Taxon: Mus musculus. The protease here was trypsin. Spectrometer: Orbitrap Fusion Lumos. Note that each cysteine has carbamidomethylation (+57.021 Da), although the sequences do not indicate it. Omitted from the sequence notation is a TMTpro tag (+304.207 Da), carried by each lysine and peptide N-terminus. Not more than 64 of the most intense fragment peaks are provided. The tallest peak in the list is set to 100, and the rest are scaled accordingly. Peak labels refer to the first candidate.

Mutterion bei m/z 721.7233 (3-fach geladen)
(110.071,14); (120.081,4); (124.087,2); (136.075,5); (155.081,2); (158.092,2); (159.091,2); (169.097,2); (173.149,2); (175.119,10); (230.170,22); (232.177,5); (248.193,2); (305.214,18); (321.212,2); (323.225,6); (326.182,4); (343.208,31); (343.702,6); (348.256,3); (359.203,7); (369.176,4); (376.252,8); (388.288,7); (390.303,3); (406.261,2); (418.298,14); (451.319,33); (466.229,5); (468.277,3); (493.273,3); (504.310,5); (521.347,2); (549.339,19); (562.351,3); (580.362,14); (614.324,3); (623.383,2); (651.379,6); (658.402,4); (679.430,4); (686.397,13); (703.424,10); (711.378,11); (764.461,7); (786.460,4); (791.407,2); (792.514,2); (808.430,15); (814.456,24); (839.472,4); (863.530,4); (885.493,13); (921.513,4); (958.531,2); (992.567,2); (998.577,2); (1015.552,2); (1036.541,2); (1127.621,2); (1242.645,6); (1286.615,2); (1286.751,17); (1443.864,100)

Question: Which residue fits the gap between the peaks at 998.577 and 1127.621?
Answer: The two peaks differ by 129.044; this matches glutamate (E), residue mass 129.043.

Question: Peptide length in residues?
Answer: Peptide length = 17 residues.

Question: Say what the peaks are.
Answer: y1 175.12 | y3 343.21 | y6 614.32 | y7 711.38 | y8 808.43 | y9 921.51 | y10 1036.54 | b1 418.30 | b2 549.34 | b3 686.40 | b3(2+) 343.70 | b4 814.46 | b5 885.49 | b6 998.58 | b7 1127.62 | b8 1242.65 | y1-NH3 158.09 | y3-NH3 326.18 | y8-NH3 791.41 | a1 390.30 | a2 521.35 | a3 658.40 | a4 786.46 | internal PGVD 369.18 | internal PPGVD 466.23 | immonium H 110.07 | whole tag 305.21

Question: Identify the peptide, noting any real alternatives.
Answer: LMHQALEDLPPGVDPAR
Conf.: near certain, 99%

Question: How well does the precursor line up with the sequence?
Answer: The calculated value is m/z 721.7232, and the resulting error is +0.1 ppm.

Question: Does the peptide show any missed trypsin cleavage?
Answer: Zero missed sites.

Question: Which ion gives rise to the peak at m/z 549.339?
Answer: The peak at m/z 549.339 is b2: the first 2 residues (LM), charge 1+.